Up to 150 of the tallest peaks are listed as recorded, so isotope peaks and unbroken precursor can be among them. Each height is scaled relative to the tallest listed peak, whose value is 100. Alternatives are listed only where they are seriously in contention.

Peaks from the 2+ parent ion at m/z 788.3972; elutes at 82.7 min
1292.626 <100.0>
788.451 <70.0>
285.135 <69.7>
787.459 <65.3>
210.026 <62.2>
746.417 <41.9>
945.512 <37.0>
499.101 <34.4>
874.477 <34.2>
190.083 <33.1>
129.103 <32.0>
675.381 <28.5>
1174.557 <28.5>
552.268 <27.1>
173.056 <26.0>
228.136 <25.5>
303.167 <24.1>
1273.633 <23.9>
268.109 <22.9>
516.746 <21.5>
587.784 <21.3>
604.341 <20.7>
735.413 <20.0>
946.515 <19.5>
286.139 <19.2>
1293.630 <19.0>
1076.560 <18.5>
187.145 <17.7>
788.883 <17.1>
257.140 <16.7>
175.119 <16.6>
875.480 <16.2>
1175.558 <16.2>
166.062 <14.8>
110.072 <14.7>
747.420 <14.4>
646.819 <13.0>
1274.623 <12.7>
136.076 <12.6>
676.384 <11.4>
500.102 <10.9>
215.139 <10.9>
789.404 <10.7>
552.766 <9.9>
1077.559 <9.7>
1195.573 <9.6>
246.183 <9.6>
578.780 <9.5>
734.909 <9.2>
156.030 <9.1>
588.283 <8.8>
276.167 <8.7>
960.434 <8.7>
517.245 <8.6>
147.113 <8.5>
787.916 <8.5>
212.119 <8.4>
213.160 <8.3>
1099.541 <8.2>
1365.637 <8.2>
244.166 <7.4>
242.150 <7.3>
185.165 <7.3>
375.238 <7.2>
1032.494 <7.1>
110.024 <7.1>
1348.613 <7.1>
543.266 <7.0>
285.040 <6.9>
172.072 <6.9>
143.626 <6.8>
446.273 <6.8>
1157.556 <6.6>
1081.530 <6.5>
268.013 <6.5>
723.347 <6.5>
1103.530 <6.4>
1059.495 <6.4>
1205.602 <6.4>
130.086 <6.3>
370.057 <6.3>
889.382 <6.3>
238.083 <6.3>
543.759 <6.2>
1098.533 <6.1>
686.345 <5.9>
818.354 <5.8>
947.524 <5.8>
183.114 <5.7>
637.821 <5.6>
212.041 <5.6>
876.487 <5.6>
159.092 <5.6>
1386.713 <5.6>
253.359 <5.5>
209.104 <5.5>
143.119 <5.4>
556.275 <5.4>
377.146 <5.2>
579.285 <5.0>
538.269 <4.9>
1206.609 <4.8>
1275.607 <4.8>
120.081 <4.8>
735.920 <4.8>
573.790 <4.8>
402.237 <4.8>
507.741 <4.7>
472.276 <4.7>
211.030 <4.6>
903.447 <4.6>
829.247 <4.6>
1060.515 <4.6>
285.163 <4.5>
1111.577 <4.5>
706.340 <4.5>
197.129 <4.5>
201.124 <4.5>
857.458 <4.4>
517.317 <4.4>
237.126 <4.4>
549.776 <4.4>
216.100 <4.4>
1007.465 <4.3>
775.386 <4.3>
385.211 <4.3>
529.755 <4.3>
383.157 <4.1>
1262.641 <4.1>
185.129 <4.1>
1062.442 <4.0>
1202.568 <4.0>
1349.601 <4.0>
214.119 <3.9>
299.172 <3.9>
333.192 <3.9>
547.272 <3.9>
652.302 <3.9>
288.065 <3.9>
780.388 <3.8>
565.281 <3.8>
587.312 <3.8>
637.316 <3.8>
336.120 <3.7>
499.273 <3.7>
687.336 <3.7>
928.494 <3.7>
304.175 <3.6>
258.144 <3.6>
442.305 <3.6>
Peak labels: y_2-H2O (172.072) | y_2-NH3 (173.056) | a_2 (187.145) | y_2 (190.083) | b_2-H2O (197.129) | b_2 (215.139) | internal-AAV (242.150) | y_3 (303.167) | y_4-NH3 (385.211) | y_4 (402.237) | b_4 (472.276) | b_9-H2O++ (507.741) | b_9++ (516.746) | b_9++ isotope (517.245) | b_10-H2O++ (543.266) | b_10-NH3++ (543.759) | b_10++ (552.268) | b_10++ isotope (552.766) | b_11-H2O++ (578.780) | b_11-H2O++ isotope (579.285) | b_5 (587.312) | b_11++ (587.784) | b_11++ isotope (588.283) | b_12++ (637.316) | b_12++ isotope (637.821) | b_7 (775.386) | b_8 (903.447) | b_9 (1032.494) | b_10 (1103.530) | b_11 (1174.557) | b_11 isotope (1175.558) | b_12 (1273.633) | b_13 (1386.713)
Leading candidate: TLKEDSTQEAAVLNG (confidence 0.99)
Modifications: none
Elemental formula: C65H110N18O27
Theoretical neutral mass: 1574.7788 Da
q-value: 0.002
Source protein: RNA-binding protein FXR1 (Fxr1, Q61584)
Species: Mus musculus
Precursor neutral mass: 1574.780 Da
Order taken from the database: T1-L2, K3-E4, S6-T7, N14-G15

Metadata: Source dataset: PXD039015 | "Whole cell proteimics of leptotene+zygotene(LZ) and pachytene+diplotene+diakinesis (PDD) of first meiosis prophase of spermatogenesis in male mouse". Species of origin: Mus musculus. The enzyme used for digestion was trypsin. Mass spectrometer: Q Exactive Plus. Fragmentation method: HCD.